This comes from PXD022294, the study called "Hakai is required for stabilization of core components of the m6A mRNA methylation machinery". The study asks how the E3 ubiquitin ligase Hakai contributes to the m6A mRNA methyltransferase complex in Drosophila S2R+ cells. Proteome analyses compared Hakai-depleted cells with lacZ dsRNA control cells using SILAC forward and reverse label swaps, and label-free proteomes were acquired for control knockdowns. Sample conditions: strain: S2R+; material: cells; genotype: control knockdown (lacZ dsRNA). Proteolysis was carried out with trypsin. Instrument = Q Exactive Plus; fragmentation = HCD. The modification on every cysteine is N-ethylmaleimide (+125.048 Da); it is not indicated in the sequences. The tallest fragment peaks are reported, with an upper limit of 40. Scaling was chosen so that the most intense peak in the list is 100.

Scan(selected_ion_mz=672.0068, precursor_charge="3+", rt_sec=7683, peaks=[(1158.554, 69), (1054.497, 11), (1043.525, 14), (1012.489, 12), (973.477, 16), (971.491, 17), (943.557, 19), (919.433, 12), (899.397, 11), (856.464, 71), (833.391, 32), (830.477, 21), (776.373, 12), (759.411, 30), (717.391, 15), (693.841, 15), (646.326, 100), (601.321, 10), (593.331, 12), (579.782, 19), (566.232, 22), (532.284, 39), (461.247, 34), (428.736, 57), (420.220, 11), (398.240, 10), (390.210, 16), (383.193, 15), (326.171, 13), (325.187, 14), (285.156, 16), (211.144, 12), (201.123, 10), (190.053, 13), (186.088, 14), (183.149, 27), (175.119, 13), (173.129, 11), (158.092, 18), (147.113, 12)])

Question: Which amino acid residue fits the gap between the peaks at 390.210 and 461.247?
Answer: It works out to 71.037, which fits alanine (A) (residue mass 71.037).

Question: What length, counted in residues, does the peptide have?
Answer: The peptide is 19 residues long.

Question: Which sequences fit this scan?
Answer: NANEHPLGPLDPLNAASQR (confidence 0.99)

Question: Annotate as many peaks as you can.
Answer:
158.092 → a2
175.119 → y1
183.149 → internal PL-CO
186.088 → b2
211.144 → internal PL
325.187 → internal PLN
326.171 → internal PLD
383.193 → internal GPLD
390.210 → y3
420.220 → y8-NH3 2+
428.736 → y8 2+
461.247 → y4
532.284 → y5
566.232 → b5
579.782 → b11 2+
593.331 → internal PLGPLD
646.326 → y6
759.411 → y7
776.373 → b7
833.391 → b8
856.464 → y8
971.491 → y9
1043.525 → b10
1158.554 → b11

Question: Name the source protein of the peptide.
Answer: GTPase activating protein and centrosome-associated, isoform B (GAPcenA, A8JNN5), residues 1024 to 1042 (other genes whose proteins hold it: 1).

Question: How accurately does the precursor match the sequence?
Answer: Taking 672.0082 as the calculated m/z, the error equals -2.1 ppm.

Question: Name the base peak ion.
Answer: The peak at m/z 646.326 is the ion y6, which here means the last 6 residues (NAASQR), charge 1+.